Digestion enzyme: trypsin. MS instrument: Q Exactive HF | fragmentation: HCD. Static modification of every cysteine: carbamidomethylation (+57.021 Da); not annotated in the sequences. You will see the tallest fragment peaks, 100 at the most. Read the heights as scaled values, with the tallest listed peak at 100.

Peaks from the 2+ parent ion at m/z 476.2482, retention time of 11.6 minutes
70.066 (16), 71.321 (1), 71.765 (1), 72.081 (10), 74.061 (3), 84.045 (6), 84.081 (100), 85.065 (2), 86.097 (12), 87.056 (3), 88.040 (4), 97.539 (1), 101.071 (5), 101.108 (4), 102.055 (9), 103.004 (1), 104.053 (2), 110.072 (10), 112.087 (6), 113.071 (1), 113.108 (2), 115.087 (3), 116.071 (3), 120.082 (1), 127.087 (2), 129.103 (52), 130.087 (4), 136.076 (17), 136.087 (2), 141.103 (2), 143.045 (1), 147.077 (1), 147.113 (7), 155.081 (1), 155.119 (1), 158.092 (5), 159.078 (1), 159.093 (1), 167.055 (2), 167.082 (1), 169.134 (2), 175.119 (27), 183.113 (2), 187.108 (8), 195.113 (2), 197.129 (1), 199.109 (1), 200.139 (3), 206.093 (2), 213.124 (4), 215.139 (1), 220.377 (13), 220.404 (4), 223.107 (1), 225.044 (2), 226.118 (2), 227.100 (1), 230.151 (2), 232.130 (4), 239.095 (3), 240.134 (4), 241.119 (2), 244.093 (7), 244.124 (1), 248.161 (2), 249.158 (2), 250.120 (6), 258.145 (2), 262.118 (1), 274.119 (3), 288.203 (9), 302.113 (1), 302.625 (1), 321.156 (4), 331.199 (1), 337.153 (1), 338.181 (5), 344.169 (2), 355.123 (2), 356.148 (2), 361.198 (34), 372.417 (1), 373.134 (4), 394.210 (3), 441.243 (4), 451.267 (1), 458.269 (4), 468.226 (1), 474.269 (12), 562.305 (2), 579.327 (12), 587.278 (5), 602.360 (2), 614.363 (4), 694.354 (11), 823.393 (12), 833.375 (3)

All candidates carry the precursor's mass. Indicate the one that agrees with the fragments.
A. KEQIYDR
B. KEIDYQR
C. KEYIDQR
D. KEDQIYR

D, sequence KEDQIYR. b and y ions with a match: 4 for A, 4 for B, 4 for C and 7 for D.

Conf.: 0.99
Peak labels: 175.12: y1 | 338.18: y2 | 451.27: y3 | 579.33: y4 | 694.35: y5 | 823.39: y6 | 258.15: b2 | 158.09: y1-NH3 | 321.16: y2-NH3 | 562.31: y4-NH3 | 240.13: b2-H2O | 241.12: b2-NH3 | 356.15: b3-NH3 | 101.11: a1 | 230.15: a2 | 355.12: EDQ-H2O internal | 373.13: EDQ internal | 84.05: immonium E-H2O | 84.08: immonium K-NH3 | 86.10: immonium L/I | 88.04: immonium D | 101.07: immonium Q | 102.06: immonium E | 112.09: immonium R-NH3 | 136.08: immonium Y